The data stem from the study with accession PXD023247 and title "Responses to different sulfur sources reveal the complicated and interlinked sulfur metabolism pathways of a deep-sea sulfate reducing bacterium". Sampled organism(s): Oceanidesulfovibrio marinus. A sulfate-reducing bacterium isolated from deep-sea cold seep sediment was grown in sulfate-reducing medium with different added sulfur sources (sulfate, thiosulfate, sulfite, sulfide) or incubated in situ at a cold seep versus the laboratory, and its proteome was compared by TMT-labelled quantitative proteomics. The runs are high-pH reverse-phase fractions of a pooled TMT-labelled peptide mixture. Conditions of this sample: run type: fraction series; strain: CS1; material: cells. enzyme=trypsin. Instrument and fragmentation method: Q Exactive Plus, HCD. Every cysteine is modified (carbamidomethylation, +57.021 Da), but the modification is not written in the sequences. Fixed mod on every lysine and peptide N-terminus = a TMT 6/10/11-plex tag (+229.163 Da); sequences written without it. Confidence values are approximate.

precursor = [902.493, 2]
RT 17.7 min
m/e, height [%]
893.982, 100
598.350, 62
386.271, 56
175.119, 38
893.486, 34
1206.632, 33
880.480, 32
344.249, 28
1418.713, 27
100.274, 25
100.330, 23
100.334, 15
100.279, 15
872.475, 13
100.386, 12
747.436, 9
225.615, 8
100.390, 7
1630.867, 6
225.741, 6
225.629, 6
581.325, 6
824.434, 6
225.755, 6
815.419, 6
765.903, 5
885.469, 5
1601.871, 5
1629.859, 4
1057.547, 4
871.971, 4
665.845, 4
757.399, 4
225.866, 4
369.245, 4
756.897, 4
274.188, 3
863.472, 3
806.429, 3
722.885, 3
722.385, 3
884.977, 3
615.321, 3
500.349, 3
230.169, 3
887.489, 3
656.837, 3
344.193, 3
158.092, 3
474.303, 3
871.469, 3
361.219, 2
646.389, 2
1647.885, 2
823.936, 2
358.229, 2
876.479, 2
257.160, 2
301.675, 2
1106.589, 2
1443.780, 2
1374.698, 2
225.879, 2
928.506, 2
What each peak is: 158.092: y1-17 | 175.119: y1 | 230.169: cleaved tag | 257.160: y2-17 | 274.188: y2 | 344.193: y3-17 | 361.219: y3 | 386.271: b1 | 474.303: y4 | 581.325: b3-17 | 598.350: b3 | 615.321: b9^2 | 646.389: y6 | 656.837: b10-18^2 | 665.845: b10^2 | 722.385: b11^2 | 722.885: b11^2 isotope | 747.436: y7 | 756.897: b12-18^2 | 757.399: b12-18^2 isotope | 765.903: b12^2 | 806.429: b13-18^2 | 876.479: y8 | 893.486: p-18^2 | 893.982: p-17^2 | 928.506: b6 | 1057.547: b7 | 1206.632: y11 | 1418.713: y13 | 1601.871: a13 | 1629.859: b13 | 1630.867: b13 isotope
Hits:
1. RPDTTQETATLSVR | almost certain
Mods: only the fixed ones
Order not fixed by the main ion series: P2-D3, T4-Q6